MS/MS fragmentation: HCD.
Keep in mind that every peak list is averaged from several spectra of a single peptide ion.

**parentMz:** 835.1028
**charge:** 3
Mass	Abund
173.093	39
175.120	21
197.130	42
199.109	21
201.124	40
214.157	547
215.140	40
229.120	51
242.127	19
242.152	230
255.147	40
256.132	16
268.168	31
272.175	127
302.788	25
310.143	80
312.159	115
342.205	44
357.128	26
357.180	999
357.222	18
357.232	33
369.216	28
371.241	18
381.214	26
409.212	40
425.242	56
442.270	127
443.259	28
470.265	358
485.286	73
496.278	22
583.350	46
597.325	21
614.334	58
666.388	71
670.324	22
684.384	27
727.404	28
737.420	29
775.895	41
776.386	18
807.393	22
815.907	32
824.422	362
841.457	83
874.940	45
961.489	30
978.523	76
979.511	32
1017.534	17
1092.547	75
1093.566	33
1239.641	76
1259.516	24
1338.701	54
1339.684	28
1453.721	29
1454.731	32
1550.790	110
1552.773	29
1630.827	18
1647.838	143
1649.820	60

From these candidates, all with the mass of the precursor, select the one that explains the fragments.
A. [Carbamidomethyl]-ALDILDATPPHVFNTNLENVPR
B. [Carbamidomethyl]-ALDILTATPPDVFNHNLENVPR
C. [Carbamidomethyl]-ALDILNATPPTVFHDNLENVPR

It is B, [Carbamidomethyl]-ALDILTATPPDVFNHNLENVPR. Ion matches (b and y): 12 for A, 22 for B and 15 for C.

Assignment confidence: 0.99
Peaks accounted for:
  173.093 TA internal
  175.120 y1
  197.130 VP internal
  199.109 TP internal
  201.124 LD-CO internal
  214.157 a2
  215.140 LT internal
  229.120 LD internal
  242.152 b2
  255.147 y2-NH3
  272.175 y2
  310.143 PPD internal
  312.159 PDV internal
  342.205 LDI internal
  357.180 b3
  371.241 y3
  409.212 PPDV internal
  442.270 a4
  443.259 DILT internal
  470.265 b4
  485.286 y4
  583.350 b5
  614.334 y5
  666.388 b6-H2O
  670.324 PPDVFN internal
  727.404 y6
  737.420 b7-H2O
  775.895 y13^2+
  776.386 y13^2+ 13C
  815.907 y14-NH3^2+
  824.422 y14^2+
  841.457 y7
  874.940 y15^2+
  961.489 y8-NH3
  978.523 y8
  979.511 y8 13C
  1017.534 y18^2+
  1092.547 y9
  1093.566 y9 13C
  1239.641 y10
  1338.701 y11
  1339.684 y11 13C
  1453.721 y12
  1454.731 y12 13C
  1550.790 y13
  1630.827 y14-NH3
  1647.838 y14